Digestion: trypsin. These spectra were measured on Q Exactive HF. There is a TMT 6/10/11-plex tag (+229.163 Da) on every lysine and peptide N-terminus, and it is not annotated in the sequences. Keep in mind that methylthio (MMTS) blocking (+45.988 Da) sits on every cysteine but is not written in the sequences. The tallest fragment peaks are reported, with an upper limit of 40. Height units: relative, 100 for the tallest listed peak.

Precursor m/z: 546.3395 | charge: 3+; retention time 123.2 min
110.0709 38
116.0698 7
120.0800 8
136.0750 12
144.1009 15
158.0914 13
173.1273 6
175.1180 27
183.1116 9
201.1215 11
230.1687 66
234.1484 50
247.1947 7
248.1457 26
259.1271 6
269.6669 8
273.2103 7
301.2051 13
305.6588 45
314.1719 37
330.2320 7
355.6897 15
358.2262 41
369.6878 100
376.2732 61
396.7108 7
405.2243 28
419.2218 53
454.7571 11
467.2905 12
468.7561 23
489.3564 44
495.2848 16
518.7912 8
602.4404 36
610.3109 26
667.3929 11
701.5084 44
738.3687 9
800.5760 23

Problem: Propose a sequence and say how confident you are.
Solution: AGHDQVVVLLK (0.99)

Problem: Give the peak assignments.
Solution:
- b_5++, 369.69
- intact tag, 230.17
- y_1, 376.27
- b_6++, 419.22
- b_4++, 305.66
- y_4, 701.51
- y_2, 489.36
- b_2, 358.23
- immonium H, 110.07
- y_3, 602.44
- b_4, 610.31
- b_3++, 248.15
- b_7++, 468.76
- y_5, 800.58
- b_3, 495.28
- b_1, 301.21
- a_3, 467.29
- b_5, 738.37
- a_1, 273.21
- a_2, 330.23